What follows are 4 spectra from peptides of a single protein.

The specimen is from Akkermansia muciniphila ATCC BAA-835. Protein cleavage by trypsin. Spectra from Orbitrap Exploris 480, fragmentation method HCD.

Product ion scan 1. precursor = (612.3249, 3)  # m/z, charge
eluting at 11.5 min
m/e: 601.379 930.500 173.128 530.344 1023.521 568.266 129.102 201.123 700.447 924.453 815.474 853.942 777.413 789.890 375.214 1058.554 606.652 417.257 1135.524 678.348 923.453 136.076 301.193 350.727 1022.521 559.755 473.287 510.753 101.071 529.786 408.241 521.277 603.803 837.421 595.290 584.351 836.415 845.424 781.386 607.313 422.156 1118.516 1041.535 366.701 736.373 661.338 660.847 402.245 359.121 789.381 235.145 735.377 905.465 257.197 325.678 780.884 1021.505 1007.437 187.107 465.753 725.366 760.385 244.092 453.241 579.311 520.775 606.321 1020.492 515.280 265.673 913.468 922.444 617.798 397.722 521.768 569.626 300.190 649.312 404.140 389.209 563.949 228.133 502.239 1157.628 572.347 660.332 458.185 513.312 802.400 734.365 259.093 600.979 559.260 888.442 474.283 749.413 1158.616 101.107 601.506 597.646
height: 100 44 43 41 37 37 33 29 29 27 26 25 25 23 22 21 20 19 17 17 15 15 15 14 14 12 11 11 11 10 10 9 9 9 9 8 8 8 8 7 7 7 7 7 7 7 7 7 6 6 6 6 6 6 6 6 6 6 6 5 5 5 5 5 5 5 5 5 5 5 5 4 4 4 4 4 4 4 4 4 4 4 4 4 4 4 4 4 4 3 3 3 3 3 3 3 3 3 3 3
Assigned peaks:
417.257	y3
530.344	y4
265.673	y4^2+
601.379	y5
301.193	y5^2+
700.447	y6
350.727	y6^2+
815.474	y7
408.241	y7^2+
930.500	y8
465.753	y8^2+
1058.554	y9
529.786	y9^2+
1157.628	y10
579.311	y10^2+
660.847	y11^2+
725.366	y12^2+
789.890	y13^2+
853.942	y14^2+
569.626	y14^3+
257.197	b2
129.102	b2^2+
515.280	b4
678.348	b5
777.413	b6
389.209	b6^2+
905.465	b7
453.241	b7^2+
1020.492	b8
510.753	b8^2+
1135.524	b9
568.266	b9^2+
617.798	b10^2+
513.312	y4-17
584.351	y5-17
913.468	y8-17
1041.535	y9-17
520.775	y9-18^2+
521.277	y9-17^2+
780.884	y13-18^2+
781.386	y13-17^2+
845.424	y14-17^2+
660.332	b5-18
760.385	b6-17
888.442	b7-17
502.239	b8-17^2+
1118.516	b9-17
559.260	b9-18^2+
559.755	b9-17^2+
836.415	b14-17^2+
101.107	a1
749.413	a6
606.321	parent-18^3+
606.652	parent-17^3+
228.133	internal VQ
244.092	internal QD
259.093	internal EE
359.121	internal QDD
422.156	internal EEY
458.185	internal VQDD
101.071	Imm-Q
136.076	Imm-Y
Peptide call: KKEEYVQDDVALNRK - probable, 90%

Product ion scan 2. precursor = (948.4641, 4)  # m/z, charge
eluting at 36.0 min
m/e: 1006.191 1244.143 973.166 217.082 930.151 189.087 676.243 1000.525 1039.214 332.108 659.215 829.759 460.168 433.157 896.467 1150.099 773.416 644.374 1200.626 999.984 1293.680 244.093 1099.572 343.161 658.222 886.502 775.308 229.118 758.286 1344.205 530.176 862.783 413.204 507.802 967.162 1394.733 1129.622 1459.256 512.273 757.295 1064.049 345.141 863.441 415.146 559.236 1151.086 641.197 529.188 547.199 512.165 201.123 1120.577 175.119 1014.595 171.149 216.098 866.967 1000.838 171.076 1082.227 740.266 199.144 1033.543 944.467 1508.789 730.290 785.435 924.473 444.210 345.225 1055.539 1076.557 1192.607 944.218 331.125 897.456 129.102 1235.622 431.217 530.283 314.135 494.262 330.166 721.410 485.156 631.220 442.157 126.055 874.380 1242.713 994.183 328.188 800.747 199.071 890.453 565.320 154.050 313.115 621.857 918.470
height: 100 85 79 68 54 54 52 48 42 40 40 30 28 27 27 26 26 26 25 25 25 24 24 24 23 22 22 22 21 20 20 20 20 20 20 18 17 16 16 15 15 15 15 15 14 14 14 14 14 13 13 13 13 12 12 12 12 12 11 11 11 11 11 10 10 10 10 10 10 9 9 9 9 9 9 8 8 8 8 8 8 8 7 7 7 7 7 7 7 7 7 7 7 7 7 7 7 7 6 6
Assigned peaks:
175.119	y1
345.225	y3
644.374	y6
773.416	y7
886.502	y8
1014.595	y9
507.802	y9^2+
1129.622	y10
565.320	y10^2+
1242.713	y11
621.857	y11^2+
721.410	y13^2+
785.435	y15^2+
866.967	y16^2+
1064.049	y19^2+
1099.572	y20^2+
1150.099	y21^2+
1200.626	y22^2+
800.747	y22^3+
1244.143	y23^2+
829.759	y23^3+
1293.680	y24^2+
862.783	y24^3+
1344.205	y25^2+
896.467	y25^3+
1394.733	y26^2+
930.151	y26^3+
1459.256	y27^2+
973.166	y27^3+
1508.789	y28^2+
1006.191	y28^3+
1039.214	y29^3+
1082.227	y30^3+
217.082	b2
332.108	b3
433.157	b4
547.199	b5
676.243	b6
775.308	b7
874.380	b8
1055.539	y19-17^2+
1235.622	y23-17^2+
199.071	b2-18
415.146	b4-18
529.188	b5-18
530.176	b5-17
658.222	b6-18
659.215	b6-17
757.295	b7-18
758.286	b7-17
189.087	a2
944.218	parent-17^4+
171.149	internal VV-28
199.144	internal VV
201.123	internal TV
216.098	internal TN
229.118	internal EV
244.093	internal NE
313.115	internal DTN-18
328.188	internal EVV
330.166	internal VET
331.125	internal DTN
343.161	internal NEV
345.141	internal TNE
431.217	internal VETT
444.210	internal TNEV
460.168	internal EDTN
944.467	parent-17^4+ isotope
Peptide call: SEDTNEVVETTVSTTAQHEYGAAQIDKLEGLEAVR - secure, 99%

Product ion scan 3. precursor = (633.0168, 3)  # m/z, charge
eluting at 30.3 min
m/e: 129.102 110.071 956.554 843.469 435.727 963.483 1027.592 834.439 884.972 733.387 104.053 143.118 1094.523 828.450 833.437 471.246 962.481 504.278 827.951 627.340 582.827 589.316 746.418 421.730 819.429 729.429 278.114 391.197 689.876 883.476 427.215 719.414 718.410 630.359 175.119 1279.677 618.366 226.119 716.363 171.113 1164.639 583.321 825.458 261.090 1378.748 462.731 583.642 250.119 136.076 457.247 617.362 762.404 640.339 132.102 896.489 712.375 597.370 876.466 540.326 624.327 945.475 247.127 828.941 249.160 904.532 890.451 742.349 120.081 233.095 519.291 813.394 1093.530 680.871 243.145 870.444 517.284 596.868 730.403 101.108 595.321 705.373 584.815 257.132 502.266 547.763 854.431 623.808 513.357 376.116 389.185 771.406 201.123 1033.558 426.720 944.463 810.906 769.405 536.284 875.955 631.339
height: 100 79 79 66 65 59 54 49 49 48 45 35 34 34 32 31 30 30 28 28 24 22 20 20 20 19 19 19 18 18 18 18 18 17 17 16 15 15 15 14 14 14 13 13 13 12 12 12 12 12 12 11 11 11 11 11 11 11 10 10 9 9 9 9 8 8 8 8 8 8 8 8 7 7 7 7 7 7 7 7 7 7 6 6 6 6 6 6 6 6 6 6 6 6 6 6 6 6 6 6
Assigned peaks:
132.102	y1
247.127	y2
630.359	y5
729.429	y6
843.469	y7
956.554	y8
1027.592	y9
1164.639	y10
582.827	y10^2+
1279.677	y11
640.339	y11^2+
1378.748	y12
689.876	y12^2+
746.418	y13^2+
827.951	y14^2+
884.972	y15^2+
243.145	b2
519.291	b4
618.366	b5
733.387	b6
870.444	b7
435.727	b7^2+
471.246	b8^2+
584.815	b10^2+
883.476	b15^2+
825.458	y7-18
631.339	y11-18^2+
680.871	y12-18^2+
819.429	y14-17^2+
875.955	y15-18^2+
876.466	y15-17^2+
226.119	b2-17
389.185	b3-17
502.266	b4-17
716.363	b6-17
426.720	b7-18^2+
427.215	b7-17^2+
462.731	b8-17^2+
101.108	a1
627.340	parent-17^3+
250.119	internal NY-28
278.114	internal NY
391.197	internal NYI
110.071	Imm-H
136.076	Imm-Y
828.450	y14^2+ isotope
Peptide call: KNYIVDHALNVRNLDI - secure, 99%
Probably mixed in: GLMEDTISLER, 2+, precursor 632.32. Ions: b2 171.113, y1 175.119, y4 504.278, y5 617.362, y6 718.410, y7 833.437, y8 962.481

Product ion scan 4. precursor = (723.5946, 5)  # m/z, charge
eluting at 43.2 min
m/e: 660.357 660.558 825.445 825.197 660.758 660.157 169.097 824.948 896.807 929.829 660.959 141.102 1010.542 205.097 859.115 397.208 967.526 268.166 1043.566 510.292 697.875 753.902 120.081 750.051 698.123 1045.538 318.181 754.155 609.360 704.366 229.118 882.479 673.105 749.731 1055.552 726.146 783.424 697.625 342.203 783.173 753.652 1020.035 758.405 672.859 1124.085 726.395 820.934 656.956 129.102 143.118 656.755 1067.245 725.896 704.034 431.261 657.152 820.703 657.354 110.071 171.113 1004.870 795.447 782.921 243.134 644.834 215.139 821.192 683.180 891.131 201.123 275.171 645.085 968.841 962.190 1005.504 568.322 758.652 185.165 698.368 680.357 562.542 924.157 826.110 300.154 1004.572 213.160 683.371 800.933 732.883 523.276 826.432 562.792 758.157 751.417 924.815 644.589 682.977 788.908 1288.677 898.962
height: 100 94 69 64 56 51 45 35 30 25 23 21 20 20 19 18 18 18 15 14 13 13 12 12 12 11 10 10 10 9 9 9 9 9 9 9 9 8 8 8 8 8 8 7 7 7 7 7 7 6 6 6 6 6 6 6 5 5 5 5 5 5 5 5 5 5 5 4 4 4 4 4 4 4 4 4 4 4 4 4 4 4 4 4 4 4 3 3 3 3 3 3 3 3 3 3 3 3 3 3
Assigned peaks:
275.171	y3
431.261	y5
568.322	y6
795.447	y9
882.479	y10
1045.538	y11
523.276	y11^2+
704.366	y14^2+
732.883	y15^2+
898.962	y18^2+
1020.035	y21^2+
680.357	y21^3+
1055.552	y22^2+
704.034	y22^3+
1124.085	y23^2+
749.731	y23^3+
859.115	y26^3+
896.807	y27^3+
929.829	y28^3+
967.526	y29^3+
1010.542	y30^3+
1043.566	y31^3+
1067.245	y32^3+
660.157	y33^5+
205.097	b2
318.181	b3
129.102	y1-18
201.123	y2-17
268.166	internal GIP
300.154	internal AVE
342.203	internal VEL
397.208	internal PAVE
510.292	internal PAVEL
609.360	internal PAVELV
110.071	Imm-H
120.081	Imm-F
660.357	y33^5+ isotope
660.558	y33^5+ 2nd isotope
660.758	y33^5+ 3rd isotope
Peptide call: FGIPAVELVLTNLHAGGKFGQGAYKYSGGLHGVGAK - secure, 99%

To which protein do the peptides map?
DNA gyrase subunit B (gyrB, B2URM5).

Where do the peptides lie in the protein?
SEDTNEVVETTVSTTAQHEYGAAQIDKLEGLEAVR (2-36), FGIPAVELVLTNLHAGGKFGQGAYKYSGGLHGVGAK (101-136), KKEEYVQDDVALNRK (575-589), KNYIVDHALNVRNLDI (837-852).

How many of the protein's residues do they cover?
12% coverage, from 102 of 852 residues.